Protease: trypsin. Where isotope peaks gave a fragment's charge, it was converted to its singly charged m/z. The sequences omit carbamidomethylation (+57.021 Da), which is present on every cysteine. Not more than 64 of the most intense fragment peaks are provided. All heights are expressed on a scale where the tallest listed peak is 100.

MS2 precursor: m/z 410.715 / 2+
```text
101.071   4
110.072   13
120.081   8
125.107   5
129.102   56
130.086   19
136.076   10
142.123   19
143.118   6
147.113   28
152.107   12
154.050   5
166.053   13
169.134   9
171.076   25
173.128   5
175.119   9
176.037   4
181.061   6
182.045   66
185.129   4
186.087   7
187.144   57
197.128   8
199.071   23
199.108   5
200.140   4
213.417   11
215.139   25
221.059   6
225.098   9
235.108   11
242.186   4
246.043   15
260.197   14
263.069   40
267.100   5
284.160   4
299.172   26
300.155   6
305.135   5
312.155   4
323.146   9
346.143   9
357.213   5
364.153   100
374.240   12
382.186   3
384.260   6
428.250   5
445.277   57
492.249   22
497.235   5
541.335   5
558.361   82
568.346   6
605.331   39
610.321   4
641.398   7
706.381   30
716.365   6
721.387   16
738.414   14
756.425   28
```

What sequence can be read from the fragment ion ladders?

Charge 2+ and m/z 410.715 put the neutral mass of the precursor at 819.415 Da.

y ions in order from the C-terminus, measured from water plus a proton (19.018):
y1 147.113: +128.095 = K
y2 260.197: +113.084 = L/I
y3 374.240: +114.043 = N
y4 445.277: +71.037 = A
y5 558.361: +113.084 = L/I
Last y ion to whole peptide (MH+): 262.06 = a gap that may be D + M(+15.99), or M + M (this step gives no order)

Reading, N- to C-terminus: (262.06 Da)LANLK (unresolved stretches are given as masses). L is written for L/I.

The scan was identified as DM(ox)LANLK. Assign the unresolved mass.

- DM(ox): calculated 262.062, observed 262.06
Whole peptide: calculated 819.416 Da, measured 819.415.

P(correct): 0.99
Fragment matches: y_1-H2O at 129.102; y_1-NH3 at 130.086; y_1 at 147.113; b_2-CH4SO at 199.071; y_2-H2O at 242.186; y_2 at 260.197; b_2 at 263.069; LAN internal at 299.172; b_3-CH4SO at 312.155; y_3-NH3 at 357.213; y_3 at 374.240; y_4-NH3 at 428.250; y_4 at 445.277; b_5-CH4SO at 497.235; y_5-NH3 at 541.335; y_5 at 558.361; b_6-CH4SO at 610.321; y_6-CH4SO at 641.398